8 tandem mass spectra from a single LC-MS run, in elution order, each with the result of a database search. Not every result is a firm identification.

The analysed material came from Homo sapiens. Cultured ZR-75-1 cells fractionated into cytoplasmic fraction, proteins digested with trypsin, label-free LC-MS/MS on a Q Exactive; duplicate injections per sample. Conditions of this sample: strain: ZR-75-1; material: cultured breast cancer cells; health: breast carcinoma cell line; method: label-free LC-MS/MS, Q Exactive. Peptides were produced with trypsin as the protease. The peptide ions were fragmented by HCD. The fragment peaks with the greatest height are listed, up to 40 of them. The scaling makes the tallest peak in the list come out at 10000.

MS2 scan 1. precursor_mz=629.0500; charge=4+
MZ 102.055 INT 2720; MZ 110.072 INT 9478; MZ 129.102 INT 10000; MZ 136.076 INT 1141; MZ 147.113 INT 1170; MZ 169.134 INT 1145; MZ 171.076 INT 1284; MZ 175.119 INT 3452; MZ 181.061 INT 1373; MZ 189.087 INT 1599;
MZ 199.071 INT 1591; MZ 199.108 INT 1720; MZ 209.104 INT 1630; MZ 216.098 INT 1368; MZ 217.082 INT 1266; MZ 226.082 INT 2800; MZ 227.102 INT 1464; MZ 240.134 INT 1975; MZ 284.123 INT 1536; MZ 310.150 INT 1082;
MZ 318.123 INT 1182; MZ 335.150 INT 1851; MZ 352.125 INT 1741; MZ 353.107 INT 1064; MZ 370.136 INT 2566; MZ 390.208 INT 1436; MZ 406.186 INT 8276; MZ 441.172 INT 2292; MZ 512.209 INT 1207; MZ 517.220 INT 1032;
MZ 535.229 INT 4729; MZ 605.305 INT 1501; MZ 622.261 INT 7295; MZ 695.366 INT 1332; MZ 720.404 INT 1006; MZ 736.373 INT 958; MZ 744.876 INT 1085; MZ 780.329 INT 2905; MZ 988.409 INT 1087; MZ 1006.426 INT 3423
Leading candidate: ENSGAAEKPVTIHATPEGTSEAC[Carbamidomethyl]R isolated at M+1 (prob. 0.90)
Peak identities: 102.06 is a(1), 110.07 is immonium H, 171.08 is TS-18 internal, 175.12 is y(1), 189.09 is TS internal, 199.07 is SE-18 internal, 199.11 is TP internal, 209.10 is HA internal, 216.10 is a(2), 217.08 is SE internal, 226.08 is b(2)-18, 227.10 is PE internal, 284.12 is PEG internal, 310.15 is HAT internal, 318.12 is y(2)-17, 335.15 is y(2), 370.14 is b(4)-18, 406.19 is y(3), 441.17 is b(5)-18, 512.21 is b(6)-18, 517.22 is y(4)-18, 535.23 is y(4), 622.26 is y(5), 744.88 is b(15)-18^2, 780.33 is y(7), 988.41 is y(9)-18, 1006.43 is y(9)

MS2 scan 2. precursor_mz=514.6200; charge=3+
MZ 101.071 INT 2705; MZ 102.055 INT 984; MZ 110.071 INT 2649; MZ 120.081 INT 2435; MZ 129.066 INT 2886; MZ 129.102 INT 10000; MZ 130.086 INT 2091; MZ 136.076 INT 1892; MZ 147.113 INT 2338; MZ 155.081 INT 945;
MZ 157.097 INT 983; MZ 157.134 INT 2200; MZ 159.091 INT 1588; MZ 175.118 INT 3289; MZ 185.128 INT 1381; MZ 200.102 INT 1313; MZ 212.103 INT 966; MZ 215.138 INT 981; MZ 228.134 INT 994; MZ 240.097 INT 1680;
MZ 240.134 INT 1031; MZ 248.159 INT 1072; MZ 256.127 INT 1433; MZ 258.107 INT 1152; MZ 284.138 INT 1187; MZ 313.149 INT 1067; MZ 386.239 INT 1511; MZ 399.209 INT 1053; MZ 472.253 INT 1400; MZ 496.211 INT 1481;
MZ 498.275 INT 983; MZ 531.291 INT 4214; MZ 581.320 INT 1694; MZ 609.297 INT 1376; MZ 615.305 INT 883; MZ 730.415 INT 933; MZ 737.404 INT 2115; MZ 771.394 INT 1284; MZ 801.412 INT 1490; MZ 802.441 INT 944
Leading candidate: QQQEILAAKPWTK isolated at M+1 (prob. 0.90)
Peak identities: 101.07 is a(1), 102.06 is immonium E, 129.10 is y(1)-18, 130.09 is y(1)-17, 147.11 is y(1), 159.09 is immonium W, 240.10 is b(2)-17, 248.16 is y(2), 496.21 is b(4)-18, 531.29 is y(4), 609.30 is b(5)-18, 730.42 is y(6)

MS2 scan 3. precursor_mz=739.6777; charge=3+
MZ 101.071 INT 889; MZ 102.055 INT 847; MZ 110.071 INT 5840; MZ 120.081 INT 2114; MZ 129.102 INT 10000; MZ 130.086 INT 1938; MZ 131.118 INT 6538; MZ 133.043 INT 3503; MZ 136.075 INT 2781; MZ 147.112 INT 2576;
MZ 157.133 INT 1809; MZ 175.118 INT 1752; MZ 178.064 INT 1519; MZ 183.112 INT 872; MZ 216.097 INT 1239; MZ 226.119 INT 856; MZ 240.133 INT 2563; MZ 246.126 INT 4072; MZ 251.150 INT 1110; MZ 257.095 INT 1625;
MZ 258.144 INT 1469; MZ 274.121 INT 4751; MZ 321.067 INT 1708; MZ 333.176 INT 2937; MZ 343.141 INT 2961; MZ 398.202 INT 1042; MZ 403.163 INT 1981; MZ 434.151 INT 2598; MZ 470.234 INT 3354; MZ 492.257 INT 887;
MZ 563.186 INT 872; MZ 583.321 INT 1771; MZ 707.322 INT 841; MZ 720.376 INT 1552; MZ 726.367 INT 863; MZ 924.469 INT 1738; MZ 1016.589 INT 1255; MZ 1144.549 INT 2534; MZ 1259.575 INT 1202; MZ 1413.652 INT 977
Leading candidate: LC[Carbamidomethyl]C[Carbamidomethyl]LEKGPN[Deamidated]GYGFHLHGEK (prob. 0.99)
Peak identities: 102.06 is immonium E, 110.07 is immonium H, 120.08 is immonium F, 129.10 is y(1)-18, 130.09 is y(1)-17, 133.04 is immonium C(cam), 136.08 is immonium Y, 147.11 is y(1), 246.13 is a(2), 251.15 is HL internal, 258.14 is y(2)-18, 274.12 is b(2), 321.07 is C[Carbamidomethyl]C[Carbamidomethyl] internal, 333.18 is y(3), 398.20 is KGPN[Deamidated] internal, 403.16 is C[Carbamidomethyl]LE internal, 434.15 is b(3), 470.23 is y(4), 583.32 is y(5), 707.32 is y(13)^2, 720.38 is y(6), 924.47 is y(8), 1144.55 is y(10), 1259.58 is y(11), 1413.65 is y(13)

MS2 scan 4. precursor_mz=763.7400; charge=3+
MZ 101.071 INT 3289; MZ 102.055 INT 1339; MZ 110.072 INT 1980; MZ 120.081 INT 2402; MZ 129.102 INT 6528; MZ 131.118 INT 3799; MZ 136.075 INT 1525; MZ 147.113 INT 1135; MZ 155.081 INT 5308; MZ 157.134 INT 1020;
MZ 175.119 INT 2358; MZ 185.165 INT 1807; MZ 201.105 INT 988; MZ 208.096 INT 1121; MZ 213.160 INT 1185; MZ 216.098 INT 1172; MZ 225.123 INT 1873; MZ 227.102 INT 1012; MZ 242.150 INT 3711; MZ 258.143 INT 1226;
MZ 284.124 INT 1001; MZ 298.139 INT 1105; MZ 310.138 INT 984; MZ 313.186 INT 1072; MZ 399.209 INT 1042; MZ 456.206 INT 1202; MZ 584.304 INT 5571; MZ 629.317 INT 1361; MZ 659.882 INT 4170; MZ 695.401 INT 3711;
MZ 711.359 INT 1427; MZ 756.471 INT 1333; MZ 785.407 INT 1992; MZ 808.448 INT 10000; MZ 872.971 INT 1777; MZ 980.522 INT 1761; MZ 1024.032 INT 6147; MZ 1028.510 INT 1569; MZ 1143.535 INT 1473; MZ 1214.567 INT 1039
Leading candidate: LQSSQEPEAPPPRDVALLQGR isolated at M+1 (prob. 0.90)
Peak identities: 101.07 is immonium Q, 102.06 is immonium E, 175.12 is y(1), 225.12 is b(2)-17, 242.15 is b(2), 298.14 is PEA internal, 659.88 is y(12)^2, 695.40 is y(13)^2, 756.47 is y(7), 808.45 is y(15)^2, 872.97 is y(16)^2, 980.52 is y(18)^2, 1024.03 is y(19)^2

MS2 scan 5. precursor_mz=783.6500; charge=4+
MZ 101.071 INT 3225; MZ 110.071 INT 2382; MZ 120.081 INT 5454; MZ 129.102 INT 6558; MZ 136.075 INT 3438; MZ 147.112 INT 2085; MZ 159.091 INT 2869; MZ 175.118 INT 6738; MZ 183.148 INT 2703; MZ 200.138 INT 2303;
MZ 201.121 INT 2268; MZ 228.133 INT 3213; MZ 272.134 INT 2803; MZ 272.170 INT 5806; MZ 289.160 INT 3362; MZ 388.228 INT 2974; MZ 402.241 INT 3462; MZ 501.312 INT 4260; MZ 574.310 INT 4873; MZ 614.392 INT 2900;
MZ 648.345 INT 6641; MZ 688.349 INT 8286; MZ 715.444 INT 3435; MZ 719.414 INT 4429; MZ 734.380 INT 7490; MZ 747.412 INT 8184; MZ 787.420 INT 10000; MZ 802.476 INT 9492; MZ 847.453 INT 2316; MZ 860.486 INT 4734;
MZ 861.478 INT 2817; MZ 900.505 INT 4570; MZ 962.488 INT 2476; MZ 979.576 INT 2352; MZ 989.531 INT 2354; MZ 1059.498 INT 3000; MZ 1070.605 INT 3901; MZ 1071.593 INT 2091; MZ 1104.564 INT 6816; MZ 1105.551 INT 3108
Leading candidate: RYTLNVLEDLGDGQKAN[Deamidated]DDIIVNWVNR (prob. 0.40); alternatively RYTLNVLEDLGDGQKANDDIIVNWVNR isolated at M+1 (prob. 0.30); alternatively RYTLNVLEDLGDGQ[Deamidated]KANDDIIVNWVNR (prob. 0.20)
Peak identities, taking the likeliest candidate: 101.07 is immonium Q, 136.08 is immonium Y, 159.09 is immonium W, 175.12 is y(1), 200.14 is KA internal, 228.13 is LN internal, 272.13 is y(2)-17, 289.16 is y(2), 388.23 is y(3), 574.31 is y(4), 648.35 is b(5), 688.35 is y(5), 719.41 is a(6), 747.41 is b(6), 787.42 is y(6), 860.49 is b(7), 900.51 is y(7), 989.53 is b(8), 1104.56 is b(9)

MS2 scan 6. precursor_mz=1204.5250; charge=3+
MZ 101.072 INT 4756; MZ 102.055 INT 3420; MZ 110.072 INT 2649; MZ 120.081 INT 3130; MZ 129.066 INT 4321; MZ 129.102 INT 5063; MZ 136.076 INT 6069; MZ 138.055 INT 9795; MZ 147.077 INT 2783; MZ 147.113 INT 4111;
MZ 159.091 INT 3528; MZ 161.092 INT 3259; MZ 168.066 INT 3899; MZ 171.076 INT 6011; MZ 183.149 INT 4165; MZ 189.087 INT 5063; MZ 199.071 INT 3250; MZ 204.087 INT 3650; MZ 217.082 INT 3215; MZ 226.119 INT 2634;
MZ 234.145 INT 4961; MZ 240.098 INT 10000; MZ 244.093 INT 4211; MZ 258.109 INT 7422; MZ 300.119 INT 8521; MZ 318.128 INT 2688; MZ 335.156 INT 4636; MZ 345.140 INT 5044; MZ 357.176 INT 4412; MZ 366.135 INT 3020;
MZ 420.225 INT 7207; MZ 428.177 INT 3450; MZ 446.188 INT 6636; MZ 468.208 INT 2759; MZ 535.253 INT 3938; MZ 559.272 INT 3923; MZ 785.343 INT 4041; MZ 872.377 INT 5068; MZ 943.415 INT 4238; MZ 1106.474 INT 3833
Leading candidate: TSEQLDQPISAC[Carbamidomethyl]C[Carbamidomethyl]FNHN[Deamidated]GNIFAYASSYDWSK (prob. 0.40); alternatively TSEQLDQPISAC[Carbamidomethyl]C[Carbamidomethyl]FNHNGNIFAYASSYDWSK isolated at M+1 (prob. 0.25); alternatively TSEQLDQPISAC[Carbamidomethyl]C[Carbamidomethyl]FNHNGN[Deamidated]IFAYASSYDWSK (prob. 0.15); alternatively TSEQLDQPISAC[Carbamidomethyl]C[Carbamidomethyl]FN[Deamidated]HNGNIFAYASSYDWSK (prob. 0.10)
Peak identities, taking the likeliest candidate: 101.07 is immonium Q, 102.06 is immonium E, 110.07 is immonium H, 120.08 is immonium F, 129.10 is y(1)-18, 136.08 is immonium Y, 147.11 is y(1), 159.09 is immonium W, 161.09 is a(2), 171.08 is b(2)-18, 189.09 is b(2), 199.07 is SE-18 internal, 217.08 is SE internal, 226.12 is QP internal, 234.15 is y(2), 240.10 is EQ-18 internal, 244.09 is DQ internal, 258.11 is EQ internal, 300.12 is b(3)-18, 318.13 is b(3), 345.14 is SEQ internal, 357.18 is QLD internal, 420.23 is y(3), 428.18 is b(4)-18, 446.19 is b(4), 535.25 is y(4), 559.27 is b(5), 785.34 is y(6), 872.38 is y(7), 943.42 is y(8), 1106.47 is y(9)

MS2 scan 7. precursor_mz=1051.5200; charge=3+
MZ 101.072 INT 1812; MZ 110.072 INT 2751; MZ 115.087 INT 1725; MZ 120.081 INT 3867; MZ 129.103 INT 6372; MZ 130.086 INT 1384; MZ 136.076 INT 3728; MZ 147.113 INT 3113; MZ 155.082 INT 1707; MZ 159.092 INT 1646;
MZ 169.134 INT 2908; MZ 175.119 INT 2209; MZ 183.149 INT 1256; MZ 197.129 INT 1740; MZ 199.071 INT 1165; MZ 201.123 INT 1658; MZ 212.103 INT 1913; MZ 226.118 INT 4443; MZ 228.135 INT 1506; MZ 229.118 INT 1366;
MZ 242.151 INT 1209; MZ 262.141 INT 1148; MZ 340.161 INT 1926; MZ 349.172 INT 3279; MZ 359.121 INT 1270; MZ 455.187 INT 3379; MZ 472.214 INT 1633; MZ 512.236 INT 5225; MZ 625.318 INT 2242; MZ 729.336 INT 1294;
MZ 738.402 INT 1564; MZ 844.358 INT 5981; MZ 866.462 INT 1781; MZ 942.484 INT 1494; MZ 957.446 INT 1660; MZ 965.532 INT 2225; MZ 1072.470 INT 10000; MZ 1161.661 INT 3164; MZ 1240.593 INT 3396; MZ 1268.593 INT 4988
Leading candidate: DRAEWADIDPVPQNDGPNPVVQIIYSDK isolated at M+1 (prob. 0.90)
Peak identities: 101.07 is immonium Q, 129.10 is y(1)-18, 130.09 is y(1)-17, 136.08 is immonium Y, 147.11 is y(1), 155.08 is GP internal, 159.09 is immonium W, 169.13 is PV-28 internal, 197.13 is PV internal, 201.12 is DI-28 internal, 212.10 is PN internal, 226.12 is PQ internal, 228.14 is VQ internal, 229.12 is DI internal, 242.15 is QI internal, 262.14 is y(2), 340.16 is PQN internal, 349.17 is y(3), 455.19 is b(4)-17, 472.21 is b(4), 512.24 is y(4), 625.32 is y(5), 729.34 is b(6), 738.40 is y(6), 844.36 is b(7), 866.46 is y(7), 942.48 is y(17)^2, 957.45 is b(8), 965.53 is y(8), 1072.47 is b(9), 1161.66 is y(10), 1240.59 is a(11), 1268.59 is b(11)

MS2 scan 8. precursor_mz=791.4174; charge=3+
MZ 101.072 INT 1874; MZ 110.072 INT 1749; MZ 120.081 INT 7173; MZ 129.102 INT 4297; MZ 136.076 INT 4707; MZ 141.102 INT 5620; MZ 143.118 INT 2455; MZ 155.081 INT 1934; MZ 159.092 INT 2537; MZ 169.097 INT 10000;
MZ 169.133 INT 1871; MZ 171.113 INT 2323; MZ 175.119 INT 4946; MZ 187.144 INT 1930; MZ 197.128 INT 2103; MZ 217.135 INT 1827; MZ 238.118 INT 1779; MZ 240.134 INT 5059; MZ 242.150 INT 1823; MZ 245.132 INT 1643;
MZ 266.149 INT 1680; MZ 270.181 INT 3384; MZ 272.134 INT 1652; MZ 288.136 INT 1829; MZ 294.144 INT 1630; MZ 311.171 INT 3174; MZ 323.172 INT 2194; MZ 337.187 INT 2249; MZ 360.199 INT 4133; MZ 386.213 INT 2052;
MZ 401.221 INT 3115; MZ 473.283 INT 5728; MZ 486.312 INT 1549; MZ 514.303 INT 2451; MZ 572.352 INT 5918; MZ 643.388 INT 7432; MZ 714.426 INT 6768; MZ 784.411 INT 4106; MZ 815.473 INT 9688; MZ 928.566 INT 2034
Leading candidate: LGVMLVGWGGNN[Deamidated]GSTLTAAVLANR (prob. 0.75); alternatively LGVMLVGWGGN[Deamidated]NGSTLTAAVLANR (prob. 0.20)
Localization is not certain.
Peak identities, taking the likeliest candidate: 143.12 is a(2), 159.09 is immonium W, 171.11 is b(2), 175.12 is y(1), 217.14 is ML-28 internal, 242.15 is AAV internal, 245.13 is ML internal, 270.18 is b(3), 272.13 is y(2)-17, 288.14 is GVM internal, 360.20 is y(3), 401.22 is b(4), 473.28 is y(4), 486.31 is a(5), 514.30 is b(5), 572.35 is y(5), 643.39 is y(6), 714.43 is y(7), 815.47 is y(8), 928.57 is y(9)